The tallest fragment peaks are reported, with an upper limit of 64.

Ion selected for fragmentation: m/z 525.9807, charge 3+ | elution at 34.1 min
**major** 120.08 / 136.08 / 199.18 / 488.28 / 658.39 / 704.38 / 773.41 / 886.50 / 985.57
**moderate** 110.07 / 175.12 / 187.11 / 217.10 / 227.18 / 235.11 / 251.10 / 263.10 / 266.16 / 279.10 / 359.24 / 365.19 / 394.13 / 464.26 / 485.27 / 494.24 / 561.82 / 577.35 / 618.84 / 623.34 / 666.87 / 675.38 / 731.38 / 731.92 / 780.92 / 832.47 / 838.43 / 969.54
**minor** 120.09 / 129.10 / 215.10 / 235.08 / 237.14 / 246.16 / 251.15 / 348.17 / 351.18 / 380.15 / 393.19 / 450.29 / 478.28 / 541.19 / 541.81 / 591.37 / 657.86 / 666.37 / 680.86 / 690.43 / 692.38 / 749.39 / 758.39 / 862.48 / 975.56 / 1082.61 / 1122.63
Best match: IIINHVLDGIEIAR
Estimated confidence: very high, 99%
Modifications: none | Error: +3.7 ppm | Matched intensity: 51% | Bond coverage: 13 of 13 | Protein match: 7TM receptor with intracellular metal dependent phosphohydrolase (Celly_2418, F0RHG9) | Observed mass: 1574.920 Da | Residues the ladder does not order: none
Interpreted peaks: H immonium = 110.07; y1 = 175.12; a2 = 199.18; b2 = 227.18; internal HV = 237.14; y2 = 246.16; internal NHV = 351.18; y3 = 359.24; internal INH = 365.19; internal INHV = 464.26; internal IINH = 478.28; y4 = 488.28; y10^2 = 561.82; b5 = 591.37; y11^2 = 618.84; y6 = 658.39; y12-H2O^2 = 666.37; y12-NH3^2 = 666.87; y12^2 = 675.38; b6 = 690.43; y13^2 = 731.92; y7 = 773.41; y8 = 886.50; b9 = 975.56; y9 = 985.57; y10 = 1122.63

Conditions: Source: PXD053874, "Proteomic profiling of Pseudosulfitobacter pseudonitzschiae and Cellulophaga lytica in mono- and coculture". Organisms in this study: Cellulophaga lytica and Pseudosulfitobacter pseudonitzschiae. Experimental condition: material: cells from agar colonies; medium: RMAR agar (1.2% agar). Protease used: trypsin. How were the spectra acquired? On Orbitrap Exploris 480, using HCD.